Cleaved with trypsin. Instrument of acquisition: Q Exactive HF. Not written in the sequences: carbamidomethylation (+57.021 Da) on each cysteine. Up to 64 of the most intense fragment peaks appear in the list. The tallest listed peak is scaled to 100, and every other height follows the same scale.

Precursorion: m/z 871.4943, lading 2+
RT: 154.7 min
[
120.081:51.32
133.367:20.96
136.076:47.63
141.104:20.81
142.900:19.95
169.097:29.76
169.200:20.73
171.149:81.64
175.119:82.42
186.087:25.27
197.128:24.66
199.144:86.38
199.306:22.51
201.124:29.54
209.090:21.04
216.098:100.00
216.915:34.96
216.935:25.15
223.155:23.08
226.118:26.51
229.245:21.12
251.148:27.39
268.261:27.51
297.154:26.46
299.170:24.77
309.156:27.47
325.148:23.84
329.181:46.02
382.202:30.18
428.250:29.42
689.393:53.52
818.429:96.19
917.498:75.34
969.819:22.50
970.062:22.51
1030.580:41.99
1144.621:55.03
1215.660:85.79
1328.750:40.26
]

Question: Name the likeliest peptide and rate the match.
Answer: VVSQLANLVESVQSLR, near certain

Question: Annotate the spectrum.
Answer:
| m/z | ion |
|---|---|
| 171.149 | a(2) |
| 175.119 | y(1) |
| 186.087 | internal-AN |
| 199.144 | b(2) |
| 201.124 | internal-SL |
| 216.098 | internal-SQ |
| 299.170 | internal-LAN |
| 329.181 | internal-SQL |
| 428.250 | internal-VSQL |
| 689.393 | y(6) |
| 818.429 | y(7) |
| 917.498 | y(8) |
| 1030.580 | y(9) |
| 1144.621 | y(10) |
| 1215.660 | y(11) |
| 1328.750 | y(12) |

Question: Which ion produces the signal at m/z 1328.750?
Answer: You are looking at y(12) at m/z 1328.750, which corresponds to the last 12 residues (LANLVESVQSLR), charge 1+.

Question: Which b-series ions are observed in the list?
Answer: b2.